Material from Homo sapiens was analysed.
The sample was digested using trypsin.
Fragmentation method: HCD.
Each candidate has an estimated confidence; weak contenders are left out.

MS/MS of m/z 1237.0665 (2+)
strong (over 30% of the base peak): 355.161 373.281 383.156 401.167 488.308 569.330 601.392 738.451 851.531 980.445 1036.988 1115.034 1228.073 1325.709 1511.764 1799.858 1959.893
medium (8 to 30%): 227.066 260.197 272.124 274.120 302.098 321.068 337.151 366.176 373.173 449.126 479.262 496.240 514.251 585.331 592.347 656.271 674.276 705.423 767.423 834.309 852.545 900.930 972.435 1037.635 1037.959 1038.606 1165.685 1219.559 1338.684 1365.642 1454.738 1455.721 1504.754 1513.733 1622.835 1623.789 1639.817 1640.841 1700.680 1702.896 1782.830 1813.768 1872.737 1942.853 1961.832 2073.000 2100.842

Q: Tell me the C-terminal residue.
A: Lysine (K).

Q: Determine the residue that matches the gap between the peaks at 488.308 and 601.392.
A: The gap is 113.084, which matches leucine or isoleucine (L/I), residue mass 113.084.

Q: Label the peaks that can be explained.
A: y6 = 738.451; y12 = 1511.764; y4 = 488.308; y15 = 1959.893; p-H2O++ = 1228.073; y15++ = 980.445; y14 = 1799.858; y16++ = 1036.988; y7 = 851.531; y5 = 601.392; b4-H2O = 383.156; y10 = 1325.709; y18++ = 1115.034; y3 = 373.281; b4 = 401.167; b3 = 302.098; a4 = 373.173; b5-H2O = 496.240; y13 = 1639.817; internal-LHLD = 479.262; y11 = 1454.738; y2 = 260.197; b5 = 514.251; b17 = 2100.842; internal-C(cam)C(cam)Q = 449.126; internal-DGV = 272.124; y9 = 1165.685; b2-H2O = 227.066; y15-NH3 = 1942.853; b15 = 1872.737; b6 = 674.276; b6-H2O = 656.271; b7 = 834.309; internal-HLD = 366.176; internal-LC(cam) = 274.120; internal-C(cam)C(cam) = 321.068; y14-NH3 = 1782.830

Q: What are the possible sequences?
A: EDGVLC(cam)C(cam)QGEC(cam)QWLHLDLIK
Reliability: 99%

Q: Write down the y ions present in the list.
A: y2, y3, y4, y5, y6, y7, y9, y10, y11, y12, y13, y14, y15, y16 and y18.

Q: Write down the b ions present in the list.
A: b3, b4, b5, b6, b7, b15 and b17.